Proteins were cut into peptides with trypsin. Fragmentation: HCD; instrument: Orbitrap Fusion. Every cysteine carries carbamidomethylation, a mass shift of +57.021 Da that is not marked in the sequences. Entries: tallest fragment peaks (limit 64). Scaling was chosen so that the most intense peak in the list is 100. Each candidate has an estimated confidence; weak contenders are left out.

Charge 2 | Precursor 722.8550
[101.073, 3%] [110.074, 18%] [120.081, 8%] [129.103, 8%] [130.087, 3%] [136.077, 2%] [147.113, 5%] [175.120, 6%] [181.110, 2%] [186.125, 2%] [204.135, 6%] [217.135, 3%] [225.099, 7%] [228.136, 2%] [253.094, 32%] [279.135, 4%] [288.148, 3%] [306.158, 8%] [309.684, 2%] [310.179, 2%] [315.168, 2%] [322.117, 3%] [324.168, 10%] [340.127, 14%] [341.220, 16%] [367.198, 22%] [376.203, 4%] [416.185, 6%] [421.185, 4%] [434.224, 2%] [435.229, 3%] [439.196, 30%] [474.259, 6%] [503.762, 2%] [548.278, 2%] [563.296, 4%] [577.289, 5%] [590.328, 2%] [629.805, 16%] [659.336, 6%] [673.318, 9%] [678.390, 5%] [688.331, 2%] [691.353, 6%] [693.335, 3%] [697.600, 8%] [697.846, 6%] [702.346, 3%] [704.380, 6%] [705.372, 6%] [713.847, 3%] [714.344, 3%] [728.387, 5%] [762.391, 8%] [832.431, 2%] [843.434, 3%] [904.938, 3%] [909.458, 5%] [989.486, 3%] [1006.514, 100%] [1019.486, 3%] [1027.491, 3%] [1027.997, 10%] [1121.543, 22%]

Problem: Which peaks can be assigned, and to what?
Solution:
279.135 y(2) +PY
563.296 y(4) +QR
691.353 y(5) +Q
762.391 y(6) +A
909.458 y(7) +F
1006.514 y(8) +P
503.762 y(8)++
1121.543 y(9) +D
629.805 y(10)++ +H
673.318 y(11)++ +S
324.168 b(3) +VSH
439.196 b(4) +D
989.486 y(8)-NH3
306.158 b(3)-H2O
421.185 b(4)-H2O
713.847 precursor-H2O++
714.344 precursor-NH3++
225.099 int SH
253.094 int HD
322.117 int SHD-H2O
340.127 int SHD
728.387 int PFAQQR
110.074 immonium H
120.081 immonium F
136.077 immonium Y

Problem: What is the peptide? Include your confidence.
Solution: VSHDPFAQQRPY
P(correct): 99%